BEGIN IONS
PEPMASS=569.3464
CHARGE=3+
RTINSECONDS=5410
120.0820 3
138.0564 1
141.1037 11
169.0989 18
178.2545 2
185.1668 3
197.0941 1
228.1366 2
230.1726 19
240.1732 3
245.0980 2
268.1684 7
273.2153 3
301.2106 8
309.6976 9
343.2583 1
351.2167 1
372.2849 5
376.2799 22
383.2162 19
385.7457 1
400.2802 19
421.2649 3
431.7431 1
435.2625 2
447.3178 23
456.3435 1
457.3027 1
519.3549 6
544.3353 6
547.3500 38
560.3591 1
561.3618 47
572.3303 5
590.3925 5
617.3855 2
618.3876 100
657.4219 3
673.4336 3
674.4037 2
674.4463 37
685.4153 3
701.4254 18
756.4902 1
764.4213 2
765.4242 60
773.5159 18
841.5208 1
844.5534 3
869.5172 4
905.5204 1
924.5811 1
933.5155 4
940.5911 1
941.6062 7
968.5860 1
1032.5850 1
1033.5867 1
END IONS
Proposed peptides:
1. (tmt)-AVFAM(ox)PAVINAK(tmt) (99%)
Modified residues: a TMT 6/10/11-plex tag on the N-terminus, oxidation on M5 and a TMT 6/10/11-plex tag on K12
Monoisotopic mass: 1705.0002 Da
Share of listed intensity explained: 88%
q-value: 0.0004
Protein match: CRISPR-associated protein, CT1132 family (Dhaf_3938, B8FSG4)
Taxon: Desulfitobacterium hafniense
Neutral mass: 1705.017 Da
Termini: one end was not made by the enzyme
Order taken from the database: none
Interpreted peaks: b_4 at 618.3876 | b_5 at 765.4242 | y_3 at 561.3618 | b_3 at 547.3500 | y_4 at 674.4463 | y_2 at 447.3178 | y_1 at 376.2799 | b_2 at 400.2802 | tag ion at 230.1726 | int. PA at 169.0989 | b_5-CH4SO at 701.4254 | y_5 at 773.5159 | int. PA-CO at 141.1037 | b_1 at 301.2106 | int. PAV at 268.1684 | y_7 at 941.6062 | a_3 at 519.3549 | y_3-NH3 at 544.3353 | a_4 at 590.3925 | a_2 at 372.2849 | b_7 at 933.5155 | b_7-CH4SO at 869.5172 | F immonium at 120.0820 | y_4-NH3 at 657.4219 | a_1 at 273.2153 | y_6 at 844.5534 | int. M(ox)P at 245.0980 | int. IN at 228.1366 | y_5-NH3 at 756.4902 | a_7 at 905.5204 | b_8 13C at 1033.5867 | b_8-CH4SO at 968.5860 | y_7-NH3 at 924.5811 | b_8 at 1032.5850

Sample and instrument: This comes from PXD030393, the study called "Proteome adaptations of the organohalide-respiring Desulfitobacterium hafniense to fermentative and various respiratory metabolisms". The sample derives from Desulfitobacterium hafniense DCB-2. Recorded for this sample: strain: DCB-2; material: cells; extract: OFF-Gel peptide fraction; fraction: 12. Cleaved with trypsin. Instrument used: Orbitrap Fusion Lumos. Fragmentation used: HCD.